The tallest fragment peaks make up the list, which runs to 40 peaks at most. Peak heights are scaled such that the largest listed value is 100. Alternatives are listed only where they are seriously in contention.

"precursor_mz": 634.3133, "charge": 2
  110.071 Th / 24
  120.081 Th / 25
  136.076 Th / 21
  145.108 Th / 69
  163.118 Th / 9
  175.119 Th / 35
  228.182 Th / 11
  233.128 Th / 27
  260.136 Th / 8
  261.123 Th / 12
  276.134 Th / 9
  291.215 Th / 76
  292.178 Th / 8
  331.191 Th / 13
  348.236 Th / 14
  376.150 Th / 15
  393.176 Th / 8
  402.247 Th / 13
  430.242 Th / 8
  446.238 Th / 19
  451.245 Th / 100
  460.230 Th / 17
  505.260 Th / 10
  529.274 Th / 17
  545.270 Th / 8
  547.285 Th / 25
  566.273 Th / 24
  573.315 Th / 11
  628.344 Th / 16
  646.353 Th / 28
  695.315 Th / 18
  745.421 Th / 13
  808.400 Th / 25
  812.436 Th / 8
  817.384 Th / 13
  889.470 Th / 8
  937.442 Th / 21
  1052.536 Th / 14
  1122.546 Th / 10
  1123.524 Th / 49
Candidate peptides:
1. (+144.10)-WELEDC(+57.02)K(+144.10) - almost certain, 99%
Modified residues: an iTRAQ 4-plex tag on the N-terminus, carbamidomethylation on C6 and an iTRAQ 4-plex tag on K7; Calculated monoisotopic mass: 1266.6158 Da; Precursor error: -3.0 ppm; Matched intensity: 45%; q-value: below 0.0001; Protein match: Protein FAM170B (Fam170b, E9PXT9); Residues: 165-171; Protein's organism: Mus musculus; Measured neutral mass: 1266.612 Da
Matched peaks:
  145.11 cleaved tag
  291.22 y1+
  331.19 b1+
  451.25 y2+
  460.23 b2+
  566.27 y3+
  573.32 b3+
  695.32 y4+
  808.40 y5+
  817.38 b5+
  937.44 y6+

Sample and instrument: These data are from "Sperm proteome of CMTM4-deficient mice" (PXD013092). Taxon: Mus musculus. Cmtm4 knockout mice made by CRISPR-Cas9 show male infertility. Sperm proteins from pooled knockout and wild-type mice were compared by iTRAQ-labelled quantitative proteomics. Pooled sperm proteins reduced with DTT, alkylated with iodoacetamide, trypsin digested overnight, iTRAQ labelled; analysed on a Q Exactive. Sample conditions: material: sperm; itraq mix: Cmtm4 knockout and wild type. The proteins underwent trypsin digestion. Instrument of acquisition: Q Exactive.